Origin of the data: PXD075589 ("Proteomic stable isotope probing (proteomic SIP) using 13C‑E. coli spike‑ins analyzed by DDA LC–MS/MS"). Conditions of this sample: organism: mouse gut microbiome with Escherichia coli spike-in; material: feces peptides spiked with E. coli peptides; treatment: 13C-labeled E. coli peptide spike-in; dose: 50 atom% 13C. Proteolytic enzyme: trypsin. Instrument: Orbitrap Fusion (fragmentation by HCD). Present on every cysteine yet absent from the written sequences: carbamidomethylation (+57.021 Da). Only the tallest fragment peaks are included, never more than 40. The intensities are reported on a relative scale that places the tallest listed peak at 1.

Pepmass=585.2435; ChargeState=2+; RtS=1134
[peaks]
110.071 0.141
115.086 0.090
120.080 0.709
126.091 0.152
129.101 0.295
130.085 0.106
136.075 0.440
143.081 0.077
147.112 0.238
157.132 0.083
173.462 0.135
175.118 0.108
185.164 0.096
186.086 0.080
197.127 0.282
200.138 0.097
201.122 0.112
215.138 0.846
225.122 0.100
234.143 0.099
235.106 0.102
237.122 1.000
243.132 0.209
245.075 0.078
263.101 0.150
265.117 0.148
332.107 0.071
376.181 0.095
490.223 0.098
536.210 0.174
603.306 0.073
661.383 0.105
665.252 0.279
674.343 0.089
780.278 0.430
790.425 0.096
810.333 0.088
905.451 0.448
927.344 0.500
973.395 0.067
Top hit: EIFDECNDK
Confidence: confident
Monoisotopic mass: 1168.4707 Da
Bond coverage: 6 of 8
Precursor neutral mass: 1168.472 Da
Residues whose order the peaks leave open: E1-I2, N7-D8
Annotation: a(2) = 215.14 | F immonium = 120.08 | y(7) = 927.34 | y(6) = 780.28 | y(1)-18 = 129.10 | y(5) = 665.25 | y(1) = 147.11 | b(2) = 243.13 | y(4) = 536.21 | internal-FD = 263.10 | y(1)-17 = 130.09 | internal-FD-28 = 235.11 | b(2)-18 = 225.12 | y(3) = 376.18 | internal-DE = 245.08